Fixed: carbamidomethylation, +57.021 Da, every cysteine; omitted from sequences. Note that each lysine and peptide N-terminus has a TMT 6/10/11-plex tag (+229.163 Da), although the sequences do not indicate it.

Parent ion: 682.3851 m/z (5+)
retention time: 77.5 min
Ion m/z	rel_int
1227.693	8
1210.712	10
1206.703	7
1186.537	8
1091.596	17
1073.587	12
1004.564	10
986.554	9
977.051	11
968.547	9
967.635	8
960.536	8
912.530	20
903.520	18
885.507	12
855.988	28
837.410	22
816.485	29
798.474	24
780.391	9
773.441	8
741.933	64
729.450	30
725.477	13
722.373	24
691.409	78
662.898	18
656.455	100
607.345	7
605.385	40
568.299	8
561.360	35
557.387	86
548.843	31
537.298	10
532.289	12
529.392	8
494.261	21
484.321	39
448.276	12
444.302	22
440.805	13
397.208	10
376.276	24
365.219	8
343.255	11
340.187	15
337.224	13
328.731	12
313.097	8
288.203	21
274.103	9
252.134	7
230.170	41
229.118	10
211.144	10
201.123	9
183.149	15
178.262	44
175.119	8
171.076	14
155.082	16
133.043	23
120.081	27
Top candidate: LTLVCSTSPGPLELDLTGDLESFKK
Confidence in the match: secure
Chemical formula: C144[13C]12H258N31[15N]3O47S
Precursor error: +0.4 ppm
Explained intensity: 74%
Backbone bonds with an ion: 20 of 24
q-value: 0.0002
From protein: Rho GDP-dissociation inhibitor 1 (Arhgdia, G3GXB0)
Taxon: Cricetulus griseus
Measured neutral mass: 3406.889 Da
Residues the ladder does not order: P9-L12, F23-K24
Identified fragments: b4+ (656.455) | b3+ (557.387) | y8++ (691.409) | y9++ (741.933) | whole tag (230.170) | y6++ (605.385) | y4++ (484.321) | y5++ (548.843) | b5+ (816.485) | y11++ (855.988) | imm. F (120.081) | y10++ (798.474) | y1+ (376.276) | imm. C(cam) (133.043) | b2+ (444.302) | internal PGPLE (494.261) | y12++ (912.530) | b6+ (903.520) | y7++ (662.898) | b8+ (1091.596) | internal PG (155.082) | internal PL-CO (183.149) | internal PLE (340.187) | y3++ (440.805) | b8-H2O+ (1073.587) | b6-H2O+ (885.507) | b1+ (343.255) | y13++ (977.051) | internal PL (211.144) | internal GPLE (397.208) | b7+ (1004.564) | internal LD (229.118) | internal LD-CO (201.123) | internal TGD (274.103) | b7-H2O+ (986.554) | y13-NH3++ (968.547) | y4+ (967.635) | internal PLELD (568.299) | a3+ (529.392) | internal PGPL (365.219) | internal PGP (252.134) | internal PGPLEL (607.345)

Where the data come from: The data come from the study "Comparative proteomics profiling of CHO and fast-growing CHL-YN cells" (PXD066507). Species of origin: Cricetulus griseus. Recorded for this sample: tmt channels: CHO-K1-IgG cells, CHL-YN-IgG cells, lung tissue (triplicates); fraction: 12. The peptides result from digestion with trypsin. Peptides were fragmented with HCD and the spectra were recorded on Orbitrap Fusion Lumos.